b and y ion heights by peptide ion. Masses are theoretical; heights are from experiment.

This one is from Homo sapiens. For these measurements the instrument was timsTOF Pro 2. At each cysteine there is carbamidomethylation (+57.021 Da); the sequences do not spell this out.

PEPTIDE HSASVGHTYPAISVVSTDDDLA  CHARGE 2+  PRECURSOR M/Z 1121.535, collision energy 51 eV
835.368 | 100 "y(8)"
736.300 | 77 "y(7)"
1108.517 | 51 "b(11)"
1021.468 | 45 "y(10)"
940.427 | 34 "b(9)"
1221.601 | 13 "b(12)"

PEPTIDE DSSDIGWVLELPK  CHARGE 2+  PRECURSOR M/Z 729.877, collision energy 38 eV
486.292 | 100 "y(4)"
698.445 | 66 "y(6)"
599.376 | 61 "y(5)"
1054.630 | 54 "y(9)"
357.250 | 45 "y(3)"
761.310 | 43 "b(7)"
941.545 | 30 "y(8)"

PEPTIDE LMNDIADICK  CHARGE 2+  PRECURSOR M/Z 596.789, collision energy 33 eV
420.228 | 100 "y(3)"
606.292 | 84 "y(5)"
834.403 | 76 "y(7)"
307.143 | 66 "y(2)"
535.254 | 62 "y(4)"
1079.486 | 60 "y(9)"
773.350 | 49 "b(7)"
719.376 | 44 "y(6)"
948.445 | 39 "y(8)"

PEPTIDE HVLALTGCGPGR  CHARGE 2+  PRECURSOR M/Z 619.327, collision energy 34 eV
1001.520 | 100 "y(10)"
888.436 | 63 "y(9)"
704.314 | 50 "y(7)"
534.340 | 50 "b(5)"
421.256 | 49 "b(4)"
350.219 | 46 "b(3)"
237.135 | 39 "b(2)"
603.267 | 30 "y(6)"
817.398 | 23 "y(8)"
852.440 | 18 "b(8)"
546.245 | 17 "y(5)"
1100.588 | 16 "y(11)"
692.409 | 15 "b(7)"
635.388 | 11 "b(6)"

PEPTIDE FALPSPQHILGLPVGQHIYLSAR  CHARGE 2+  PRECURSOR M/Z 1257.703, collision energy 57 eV
1410.785 | 100 "y(13)"
878.452 | 91 "b(8)"
609.336 | 86 "y(5)"
1240.680 | 74 "y(11)"
1104.620 | 56 "b(10)"
1044.558 | 48 "y(9)"
991.536 | 44 "b(9)"
859.478 | 30 "y(7)"

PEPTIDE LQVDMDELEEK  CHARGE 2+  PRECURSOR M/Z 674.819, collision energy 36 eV
702.313 | 100 "b(6)"
518.282 | 88 "y(4)"
647.325 | 79 "y(5)"
1107.487 | 72 "y(9)"
456.245 | 68 "b(4)"
893.392 | 56 "y(7)"
762.352 | 52 "y(6)"
1008.419 | 52 "y(8)"
405.198 | 51 "y(3)"

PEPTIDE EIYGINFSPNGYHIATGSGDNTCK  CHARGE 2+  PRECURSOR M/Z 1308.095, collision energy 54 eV
576.303 | 100 "b(5)"
1260.564 | 98 "y(12)"
463.219 | 92 "b(4)"
838.336 | 92 "y(8)"
694.282 | 73 "y(6)"
1010.421 | 46 "y(10)"
637.261 | 27 "y(5)"
1676.807 | 12 "b(15)"

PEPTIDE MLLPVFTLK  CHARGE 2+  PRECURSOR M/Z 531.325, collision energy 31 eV
508.313 | 100 "y(4)"
802.453 | 92 "b(7)"
704.434 | 74 "y(6)"
930.602 | 74 "y(8)"
607.381 | 58 "y(5)"
260.197 | 47 "y(2)"
817.518 | 26 "y(7)"

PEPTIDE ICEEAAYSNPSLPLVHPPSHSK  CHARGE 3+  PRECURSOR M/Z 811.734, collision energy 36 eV
698.391 | 100 "y(13)^2+"
880.460 | 100 "y(16)^2+"
1080.540 | 66 "y(20)^2+"
549.806 | 63 "y(10)^2+"
1016.018 | 59 "y(19)^2+"
652.341 | 56 "y(6)"
755.412 | 54 "y(14)^2+"
798.928 | 47 "y(15)^2+"
403.165 | 46 "b(3)"
915.979 | 45 "y(17)^2+"
1038.420 | 42 "b(9)"
1160.555 | 34 "y(21)^2+"
674.281 | 15 "b(6)"

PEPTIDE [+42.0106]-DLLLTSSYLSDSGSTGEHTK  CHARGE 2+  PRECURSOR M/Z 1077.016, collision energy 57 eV
514.262 | 100 "y(4)"
1018.444 | 67 "y(10)"
385.219 | 62 "y(3)"
759.363 | 62 "y(7)"
903.417 | 62 "y(9)"
672.331 | 55 "y(6)"
1218.560 | 50 "y(12)"
1381.623 | 41 "y(13)"
1555.687 | 39 "y(15)"
816.385 | 38 "y(8)"
1105.476 | 34 "y(11)"
1656.735 | 27 "y(16)"

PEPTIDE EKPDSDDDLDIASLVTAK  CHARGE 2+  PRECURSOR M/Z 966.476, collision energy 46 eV
319.198 | 100 "y(3)"
618.382 | 89 "y(6)"
802.503 | 79 "y(8)"
470.225 | 75 "b(4)"
1260.668 | 75 "y(12)"
557.257 | 70 "b(5)"
1030.614 | 67 "y(10)"
787.310 | 61 "b(7)"
418.266 | 54 "y(4)"
1243.532 | 51 "b(11)"
672.284 | 39 "b(6)"
917.530 | 10 "y(9)"
1015.421 | 9 "b(9)"

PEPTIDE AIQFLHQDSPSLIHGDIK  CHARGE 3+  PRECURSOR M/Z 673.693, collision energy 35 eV
780.412 | 100 "y(14)^2+"
490.282 | 95 "y(9)^2+"
723.870 | 68 "y(13)^2+"
682.388 | 67 "y(6)"
853.947 | 64 "y(15)^2+"
936.984 | 64 "b(17)^2+"
260.197 | 56 "y(2)"
341.698 | 56 "y(6)^2+"
917.976 | 55 "y(16)^2+"
432.245 | 53 "y(4)"
569.288 | 53 "b(10)^2+"
569.304 | 50 "y(5)"
953.484 | 47 "b(8)"
880.442 | 45 "b(16)^2+"
838.457 | 41 "b(7)"
1224.601 | 36 "b(11)"
1066.589 | 34 "y(10)"
882.504 | 29 "y(8)"
1040.516 | 28 "b(9)"
1137.569 | 27 "b(10)"
460.255 | 27 "b(4)"
710.398 | 27 "b(6)"
979.557 | 26 "y(9)"
725.888 | 16 "b(13)^2+"
1181.616 | 11 "y(11)"

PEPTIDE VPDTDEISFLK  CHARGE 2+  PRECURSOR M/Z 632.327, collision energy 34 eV
407.265 | 100 "y(3)"
736.424 | 95 "y(6)"
494.297 | 90 "y(4)"
851.451 | 71 "y(7)"
952.499 | 66 "y(8)"
607.381 | 55 "y(5)"
1164.578 | 52 "y(10)"
657.273 | 48 "b(6)"
528.230 | 42 "b(5)"